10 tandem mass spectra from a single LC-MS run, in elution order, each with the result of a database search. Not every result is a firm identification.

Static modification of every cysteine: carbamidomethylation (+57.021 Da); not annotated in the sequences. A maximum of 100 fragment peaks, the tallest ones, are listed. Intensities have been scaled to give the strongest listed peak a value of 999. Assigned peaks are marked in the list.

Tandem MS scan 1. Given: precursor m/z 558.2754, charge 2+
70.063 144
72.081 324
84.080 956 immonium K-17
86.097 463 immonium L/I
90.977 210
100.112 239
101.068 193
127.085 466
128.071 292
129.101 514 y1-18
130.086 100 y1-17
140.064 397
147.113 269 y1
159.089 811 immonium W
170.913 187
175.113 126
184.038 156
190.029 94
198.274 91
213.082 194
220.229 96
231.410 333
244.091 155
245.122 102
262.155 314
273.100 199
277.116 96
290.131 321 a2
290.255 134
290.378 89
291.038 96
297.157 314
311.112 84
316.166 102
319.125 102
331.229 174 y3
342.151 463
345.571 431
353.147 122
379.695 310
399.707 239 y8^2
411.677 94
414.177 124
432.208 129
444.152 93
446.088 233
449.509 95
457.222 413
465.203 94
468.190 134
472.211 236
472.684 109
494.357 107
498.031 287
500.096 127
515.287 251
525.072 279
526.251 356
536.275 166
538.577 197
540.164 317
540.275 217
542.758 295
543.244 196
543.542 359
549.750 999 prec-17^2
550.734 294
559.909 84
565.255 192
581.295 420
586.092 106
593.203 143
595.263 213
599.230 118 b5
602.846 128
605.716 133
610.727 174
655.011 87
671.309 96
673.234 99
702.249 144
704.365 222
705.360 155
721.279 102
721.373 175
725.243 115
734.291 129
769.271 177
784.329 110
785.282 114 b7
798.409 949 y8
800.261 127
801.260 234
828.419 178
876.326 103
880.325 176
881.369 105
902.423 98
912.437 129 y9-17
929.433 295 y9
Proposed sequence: WMGSHADIAK
Match confidence: 80%
Lower-ranked matches: other (prob. 20%)

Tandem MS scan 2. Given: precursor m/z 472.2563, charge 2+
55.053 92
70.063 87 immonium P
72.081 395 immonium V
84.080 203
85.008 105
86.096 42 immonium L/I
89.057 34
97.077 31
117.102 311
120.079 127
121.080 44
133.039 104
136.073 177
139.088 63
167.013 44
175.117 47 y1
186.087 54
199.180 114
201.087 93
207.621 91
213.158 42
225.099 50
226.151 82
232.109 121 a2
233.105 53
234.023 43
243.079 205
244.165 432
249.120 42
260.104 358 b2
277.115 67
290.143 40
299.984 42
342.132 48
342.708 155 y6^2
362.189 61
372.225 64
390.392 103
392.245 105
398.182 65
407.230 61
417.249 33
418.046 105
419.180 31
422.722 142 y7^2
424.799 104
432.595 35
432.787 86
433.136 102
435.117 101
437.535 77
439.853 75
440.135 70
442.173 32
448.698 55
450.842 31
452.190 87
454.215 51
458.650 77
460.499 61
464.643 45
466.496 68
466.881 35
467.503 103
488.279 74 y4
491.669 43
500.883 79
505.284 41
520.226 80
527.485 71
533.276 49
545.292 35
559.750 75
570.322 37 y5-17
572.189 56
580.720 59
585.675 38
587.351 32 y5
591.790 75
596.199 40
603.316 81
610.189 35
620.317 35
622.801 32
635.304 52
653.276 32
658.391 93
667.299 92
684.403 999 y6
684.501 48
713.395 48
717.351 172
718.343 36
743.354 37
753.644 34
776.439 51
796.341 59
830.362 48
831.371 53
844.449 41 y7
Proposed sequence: VCPVEAIR
Match confidence: 95%
Lower-ranked matches: none in contention

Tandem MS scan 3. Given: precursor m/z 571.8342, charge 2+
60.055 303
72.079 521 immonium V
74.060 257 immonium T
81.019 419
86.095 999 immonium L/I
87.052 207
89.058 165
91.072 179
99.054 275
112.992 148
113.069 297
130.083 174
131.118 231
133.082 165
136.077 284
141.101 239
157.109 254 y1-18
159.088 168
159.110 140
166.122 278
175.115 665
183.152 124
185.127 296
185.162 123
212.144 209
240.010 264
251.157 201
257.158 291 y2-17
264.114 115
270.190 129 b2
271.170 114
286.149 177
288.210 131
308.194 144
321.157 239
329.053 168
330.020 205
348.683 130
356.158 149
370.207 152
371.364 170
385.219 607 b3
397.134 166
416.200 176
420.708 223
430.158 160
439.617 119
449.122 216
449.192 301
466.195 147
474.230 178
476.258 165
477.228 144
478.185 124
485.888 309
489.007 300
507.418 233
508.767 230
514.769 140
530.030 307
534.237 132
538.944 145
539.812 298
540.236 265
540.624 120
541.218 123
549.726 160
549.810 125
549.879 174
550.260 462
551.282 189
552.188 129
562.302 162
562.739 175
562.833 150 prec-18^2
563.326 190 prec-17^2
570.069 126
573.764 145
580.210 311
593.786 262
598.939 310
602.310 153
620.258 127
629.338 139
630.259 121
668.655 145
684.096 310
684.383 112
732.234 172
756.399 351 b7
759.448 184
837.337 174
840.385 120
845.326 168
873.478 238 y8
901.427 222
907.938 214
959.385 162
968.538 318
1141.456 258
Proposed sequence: RLDGTNVLVR
Match confidence: 90%
Lower-ranked matches: none in contention

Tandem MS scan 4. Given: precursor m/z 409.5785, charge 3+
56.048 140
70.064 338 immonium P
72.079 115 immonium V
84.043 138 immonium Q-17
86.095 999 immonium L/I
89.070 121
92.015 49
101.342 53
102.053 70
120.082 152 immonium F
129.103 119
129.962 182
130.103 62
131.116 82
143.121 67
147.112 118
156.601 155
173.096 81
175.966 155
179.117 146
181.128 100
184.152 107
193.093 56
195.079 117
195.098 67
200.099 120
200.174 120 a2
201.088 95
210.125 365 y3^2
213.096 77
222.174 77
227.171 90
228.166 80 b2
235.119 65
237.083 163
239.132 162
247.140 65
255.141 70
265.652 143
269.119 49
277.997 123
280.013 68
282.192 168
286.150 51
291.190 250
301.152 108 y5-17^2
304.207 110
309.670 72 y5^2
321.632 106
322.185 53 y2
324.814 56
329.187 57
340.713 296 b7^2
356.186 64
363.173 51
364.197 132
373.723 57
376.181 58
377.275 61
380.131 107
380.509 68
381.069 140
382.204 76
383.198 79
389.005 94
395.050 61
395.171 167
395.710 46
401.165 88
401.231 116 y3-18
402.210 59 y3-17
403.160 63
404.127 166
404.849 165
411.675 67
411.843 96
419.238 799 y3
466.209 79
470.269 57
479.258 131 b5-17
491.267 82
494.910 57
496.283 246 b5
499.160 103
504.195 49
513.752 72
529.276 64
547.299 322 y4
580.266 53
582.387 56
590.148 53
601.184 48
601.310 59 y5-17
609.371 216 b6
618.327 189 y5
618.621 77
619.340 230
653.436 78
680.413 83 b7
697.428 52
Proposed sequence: KVPNGIAQPFR
Match confidence: 90%
Lower-ranked matches: none in contention

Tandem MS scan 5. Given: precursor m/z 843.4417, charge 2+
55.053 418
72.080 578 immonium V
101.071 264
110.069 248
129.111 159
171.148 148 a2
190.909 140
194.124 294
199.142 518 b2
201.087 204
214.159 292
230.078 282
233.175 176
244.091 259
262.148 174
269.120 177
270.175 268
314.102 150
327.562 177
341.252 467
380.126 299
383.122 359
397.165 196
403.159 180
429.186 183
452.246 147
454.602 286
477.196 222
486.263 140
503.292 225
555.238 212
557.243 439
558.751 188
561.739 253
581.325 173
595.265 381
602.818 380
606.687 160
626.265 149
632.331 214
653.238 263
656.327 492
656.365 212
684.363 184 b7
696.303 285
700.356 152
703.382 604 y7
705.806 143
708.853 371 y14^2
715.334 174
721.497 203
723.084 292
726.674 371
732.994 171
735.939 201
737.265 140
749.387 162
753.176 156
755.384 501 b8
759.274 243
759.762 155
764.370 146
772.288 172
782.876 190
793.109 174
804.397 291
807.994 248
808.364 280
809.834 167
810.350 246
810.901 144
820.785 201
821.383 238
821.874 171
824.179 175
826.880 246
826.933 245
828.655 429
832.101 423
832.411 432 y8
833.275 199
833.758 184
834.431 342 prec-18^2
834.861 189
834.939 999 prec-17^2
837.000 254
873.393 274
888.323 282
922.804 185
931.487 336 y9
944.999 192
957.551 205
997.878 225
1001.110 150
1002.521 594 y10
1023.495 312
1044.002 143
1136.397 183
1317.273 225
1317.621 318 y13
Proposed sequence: VVAVDEAAVEPGTFGPK
Match confidence: 90%
Lower-ranked matches: none in contention

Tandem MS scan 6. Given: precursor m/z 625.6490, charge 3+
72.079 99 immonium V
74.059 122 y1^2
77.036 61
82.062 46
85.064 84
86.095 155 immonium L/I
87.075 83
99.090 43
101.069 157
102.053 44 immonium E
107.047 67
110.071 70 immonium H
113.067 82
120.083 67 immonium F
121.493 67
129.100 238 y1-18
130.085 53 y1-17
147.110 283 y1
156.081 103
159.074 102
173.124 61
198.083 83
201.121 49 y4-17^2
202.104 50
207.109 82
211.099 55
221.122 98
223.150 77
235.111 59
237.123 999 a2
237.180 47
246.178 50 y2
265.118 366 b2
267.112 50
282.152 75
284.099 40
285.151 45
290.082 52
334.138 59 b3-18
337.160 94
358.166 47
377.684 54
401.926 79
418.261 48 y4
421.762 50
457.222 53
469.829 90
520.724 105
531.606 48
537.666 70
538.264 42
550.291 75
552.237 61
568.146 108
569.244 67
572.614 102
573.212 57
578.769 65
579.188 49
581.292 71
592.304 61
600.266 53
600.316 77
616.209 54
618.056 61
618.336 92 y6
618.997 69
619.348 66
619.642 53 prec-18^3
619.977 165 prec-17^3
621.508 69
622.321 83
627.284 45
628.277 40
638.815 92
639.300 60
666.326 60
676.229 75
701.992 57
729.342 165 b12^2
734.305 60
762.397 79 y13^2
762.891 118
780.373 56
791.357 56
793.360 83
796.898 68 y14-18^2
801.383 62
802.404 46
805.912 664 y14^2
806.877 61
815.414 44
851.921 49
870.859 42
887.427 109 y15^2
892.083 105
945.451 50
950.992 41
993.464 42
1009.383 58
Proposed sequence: TYSFEHLEHIAETAVK
Match confidence: 90%
Lower-ranked matches: none in contention

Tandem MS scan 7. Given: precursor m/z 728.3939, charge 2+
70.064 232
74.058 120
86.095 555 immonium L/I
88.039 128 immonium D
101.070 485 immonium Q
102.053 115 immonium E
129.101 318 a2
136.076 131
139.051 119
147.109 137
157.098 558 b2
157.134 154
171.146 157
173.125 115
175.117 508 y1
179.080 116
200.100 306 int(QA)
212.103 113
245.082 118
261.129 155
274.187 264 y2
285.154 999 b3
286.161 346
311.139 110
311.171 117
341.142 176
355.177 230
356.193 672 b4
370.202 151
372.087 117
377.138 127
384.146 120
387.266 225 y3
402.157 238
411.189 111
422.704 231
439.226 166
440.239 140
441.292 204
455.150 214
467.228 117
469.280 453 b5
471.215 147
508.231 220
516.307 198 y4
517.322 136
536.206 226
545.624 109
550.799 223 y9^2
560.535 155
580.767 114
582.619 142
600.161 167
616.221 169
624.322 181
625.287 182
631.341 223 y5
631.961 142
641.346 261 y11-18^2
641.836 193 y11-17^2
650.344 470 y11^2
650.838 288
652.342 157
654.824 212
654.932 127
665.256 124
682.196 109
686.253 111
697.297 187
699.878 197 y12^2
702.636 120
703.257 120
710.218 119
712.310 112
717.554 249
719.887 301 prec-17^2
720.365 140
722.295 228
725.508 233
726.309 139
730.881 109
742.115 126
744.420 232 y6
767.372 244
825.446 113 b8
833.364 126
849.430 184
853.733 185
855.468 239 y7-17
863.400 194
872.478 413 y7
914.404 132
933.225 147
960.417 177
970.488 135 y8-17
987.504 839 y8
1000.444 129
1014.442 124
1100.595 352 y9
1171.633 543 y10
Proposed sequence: GVQALDQIDEIVR
Match confidence: 99%
Lower-ranked matches: none in contention

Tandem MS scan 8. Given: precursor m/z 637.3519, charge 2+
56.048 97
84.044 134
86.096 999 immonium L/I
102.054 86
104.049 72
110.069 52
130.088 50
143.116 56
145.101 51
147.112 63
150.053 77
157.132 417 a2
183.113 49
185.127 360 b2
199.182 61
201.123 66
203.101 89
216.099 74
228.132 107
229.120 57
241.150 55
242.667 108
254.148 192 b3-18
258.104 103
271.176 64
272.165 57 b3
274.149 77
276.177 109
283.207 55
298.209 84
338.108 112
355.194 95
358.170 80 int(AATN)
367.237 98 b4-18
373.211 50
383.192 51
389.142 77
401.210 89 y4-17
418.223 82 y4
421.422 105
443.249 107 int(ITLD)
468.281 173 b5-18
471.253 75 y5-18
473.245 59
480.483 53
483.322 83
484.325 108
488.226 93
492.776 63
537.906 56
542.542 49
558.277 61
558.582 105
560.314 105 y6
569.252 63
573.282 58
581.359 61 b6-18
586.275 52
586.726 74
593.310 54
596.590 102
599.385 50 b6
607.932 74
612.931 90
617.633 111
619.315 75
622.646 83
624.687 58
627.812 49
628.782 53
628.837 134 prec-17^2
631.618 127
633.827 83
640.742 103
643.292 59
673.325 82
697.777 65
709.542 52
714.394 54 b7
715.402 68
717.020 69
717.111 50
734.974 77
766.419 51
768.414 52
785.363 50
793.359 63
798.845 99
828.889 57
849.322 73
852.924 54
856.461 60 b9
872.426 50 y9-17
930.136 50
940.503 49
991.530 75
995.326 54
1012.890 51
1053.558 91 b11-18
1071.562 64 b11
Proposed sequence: AISITLDAATNLA
Match confidence: 99%
Lower-ranked matches: none in contention

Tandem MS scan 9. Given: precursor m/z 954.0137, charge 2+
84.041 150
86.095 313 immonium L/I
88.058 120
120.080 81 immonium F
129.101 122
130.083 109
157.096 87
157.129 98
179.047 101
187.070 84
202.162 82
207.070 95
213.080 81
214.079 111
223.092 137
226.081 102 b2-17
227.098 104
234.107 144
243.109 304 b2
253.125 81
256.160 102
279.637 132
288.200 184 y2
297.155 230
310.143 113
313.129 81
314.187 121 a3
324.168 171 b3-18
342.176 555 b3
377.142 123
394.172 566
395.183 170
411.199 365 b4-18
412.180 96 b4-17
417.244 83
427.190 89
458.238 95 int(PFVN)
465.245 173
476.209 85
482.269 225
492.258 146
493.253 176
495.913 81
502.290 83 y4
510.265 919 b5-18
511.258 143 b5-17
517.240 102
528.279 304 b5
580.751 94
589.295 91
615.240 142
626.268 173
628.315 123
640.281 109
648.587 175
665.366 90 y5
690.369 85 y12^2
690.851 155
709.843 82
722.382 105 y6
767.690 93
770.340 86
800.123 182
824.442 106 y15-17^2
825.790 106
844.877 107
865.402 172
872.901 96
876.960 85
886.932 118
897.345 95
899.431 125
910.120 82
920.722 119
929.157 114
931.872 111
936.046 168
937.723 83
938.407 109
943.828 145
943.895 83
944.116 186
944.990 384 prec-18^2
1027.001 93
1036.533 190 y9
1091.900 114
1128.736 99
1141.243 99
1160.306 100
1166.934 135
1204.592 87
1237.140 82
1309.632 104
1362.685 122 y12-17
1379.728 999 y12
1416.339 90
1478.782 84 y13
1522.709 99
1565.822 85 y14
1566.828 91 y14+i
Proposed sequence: QNVSVPFVNVTGYVDLR
Match confidence: 99%
Lower-ranked matches: none in contention

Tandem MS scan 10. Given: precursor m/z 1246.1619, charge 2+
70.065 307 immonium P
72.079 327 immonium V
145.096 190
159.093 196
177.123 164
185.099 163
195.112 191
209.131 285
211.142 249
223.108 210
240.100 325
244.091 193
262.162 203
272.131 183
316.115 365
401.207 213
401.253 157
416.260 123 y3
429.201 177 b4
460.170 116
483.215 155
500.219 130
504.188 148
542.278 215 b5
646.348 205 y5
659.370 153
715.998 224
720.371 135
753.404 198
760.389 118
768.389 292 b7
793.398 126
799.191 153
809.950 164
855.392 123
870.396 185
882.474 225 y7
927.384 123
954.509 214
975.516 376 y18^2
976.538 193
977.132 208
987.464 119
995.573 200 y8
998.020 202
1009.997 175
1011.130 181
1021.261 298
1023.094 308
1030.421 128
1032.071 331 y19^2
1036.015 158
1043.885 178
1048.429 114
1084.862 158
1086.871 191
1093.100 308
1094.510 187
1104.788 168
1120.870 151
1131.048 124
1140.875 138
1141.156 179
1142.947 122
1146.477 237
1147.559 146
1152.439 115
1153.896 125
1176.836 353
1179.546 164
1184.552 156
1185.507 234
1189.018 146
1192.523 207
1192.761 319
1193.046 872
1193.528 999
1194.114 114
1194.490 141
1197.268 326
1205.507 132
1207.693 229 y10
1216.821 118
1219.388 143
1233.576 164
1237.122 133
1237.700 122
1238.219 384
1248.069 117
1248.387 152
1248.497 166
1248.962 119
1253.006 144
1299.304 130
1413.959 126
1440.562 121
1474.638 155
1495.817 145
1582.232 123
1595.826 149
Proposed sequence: LEGELPEGATATDLVLHVTEQLR
Match confidence: 90%
Lower-ranked matches: none in contention

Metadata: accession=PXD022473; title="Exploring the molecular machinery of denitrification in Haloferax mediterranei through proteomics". Taxonomy: Haloferax mediterranei ATCC 33500. Recorded for this sample: strain: R-4 (ATCC 33500); material: membrane fraction (detergent micelles); genotype: wild type; treatment: anaerobic with 50 mM nitrate (denitrifying); time: 6 days anaerobic incubation; medium: 20% salt water with 0.5% yeast extract; extract: Triton X-100 solubilised membrane proteins; method: reversed-phase peptide LC, positive ESI QTOF, Auto MS/MS. Enzymatic digestion was performed using trypsin. Fragmentation was done with CID.